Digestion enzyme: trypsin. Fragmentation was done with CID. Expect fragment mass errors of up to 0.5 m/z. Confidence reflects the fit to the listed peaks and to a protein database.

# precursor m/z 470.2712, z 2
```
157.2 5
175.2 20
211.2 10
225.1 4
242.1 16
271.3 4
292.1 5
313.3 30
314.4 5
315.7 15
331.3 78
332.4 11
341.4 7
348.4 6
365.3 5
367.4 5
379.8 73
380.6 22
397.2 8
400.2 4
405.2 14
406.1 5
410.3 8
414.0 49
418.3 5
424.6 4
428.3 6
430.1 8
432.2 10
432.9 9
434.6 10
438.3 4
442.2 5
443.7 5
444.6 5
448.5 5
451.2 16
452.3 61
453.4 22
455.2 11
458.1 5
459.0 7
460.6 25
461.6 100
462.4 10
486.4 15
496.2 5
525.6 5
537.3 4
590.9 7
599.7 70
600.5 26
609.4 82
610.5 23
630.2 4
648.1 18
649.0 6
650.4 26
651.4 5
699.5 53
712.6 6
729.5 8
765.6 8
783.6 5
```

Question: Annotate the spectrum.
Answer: 175.2 is y1 | 331.3 is y2 | 315.7 is y5^2 | 729.5 is y6 | 414.0 is y7^2 | 211.2 is b2 | 397.2 is b4 | 609.4 is b6 | 765.6 is b7 | 157.2 is y1-H2O | 313.3 is y2-H2O | 428.3 is y3-H2O | 292.1 is b3-H2O | 461.6 is precursor-H2O^2 | 610.5 is b6 M+1

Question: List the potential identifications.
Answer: IPVSPDRR
Reliability: confident

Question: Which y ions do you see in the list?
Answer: y1, y2, y5, y6 and y7.

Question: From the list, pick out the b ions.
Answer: b2, b4, b6 and b7.